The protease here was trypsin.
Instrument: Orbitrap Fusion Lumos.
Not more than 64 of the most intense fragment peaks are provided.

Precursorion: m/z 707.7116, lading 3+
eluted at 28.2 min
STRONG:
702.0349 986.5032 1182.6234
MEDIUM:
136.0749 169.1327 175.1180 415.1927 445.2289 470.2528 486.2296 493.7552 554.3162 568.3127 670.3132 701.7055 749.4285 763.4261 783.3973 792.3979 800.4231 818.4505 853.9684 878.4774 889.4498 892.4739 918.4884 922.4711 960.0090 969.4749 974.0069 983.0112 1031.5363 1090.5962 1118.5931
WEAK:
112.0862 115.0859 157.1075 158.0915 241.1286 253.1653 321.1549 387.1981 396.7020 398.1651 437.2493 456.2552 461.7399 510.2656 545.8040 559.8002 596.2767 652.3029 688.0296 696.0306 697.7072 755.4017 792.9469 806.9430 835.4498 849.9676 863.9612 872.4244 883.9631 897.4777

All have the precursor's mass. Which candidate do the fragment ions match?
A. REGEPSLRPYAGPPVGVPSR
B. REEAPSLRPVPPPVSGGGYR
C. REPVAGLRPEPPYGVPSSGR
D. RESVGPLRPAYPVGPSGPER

B, REEAPSLRPVPPPVSGGGYR.

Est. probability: 99%
Labelled peaks:
  702.0349 precursor-NH3+++
  1182.6234 y12
  986.5032 y10
  470.2528 b8++
  568.3127 b10++
  983.0112 y19++
  889.4498 y9
  922.4711 b8-NH3
  445.2289 y9++
  493.7552 y10++
  792.3979 y8
  892.4739 b18++
  853.9684 y17++
  701.7055 precursor-H2O+++
  918.4884 y18++
  175.1180 y1
  1118.5931 b10-NH3
  670.3132 b6
  783.3973 b7
  974.0069 b19++
  486.2296 b4
  818.4505 y16++
  763.4261 b14++
  415.1927 b3
  969.4749 y10-NH3
  136.0749 immonium Y
  510.2656 b9-NH3++
  461.7399 b8-NH3++
  559.8002 b10-NH3++
  112.0862 immonium R-NH3
  863.9612 b17++
  755.4017 a7
  396.7020 y8++
  157.1075 y1-H2O
  652.3029 b6-H2O
  387.1981 a3
  596.2767 y6
  321.1549 y2-NH3
  883.9631 b18-NH3++
  872.4244 y9-NH3
  835.4498 b16++
  158.0915 y1-NH3
  806.9430 b15++
  398.1651 b3-NH3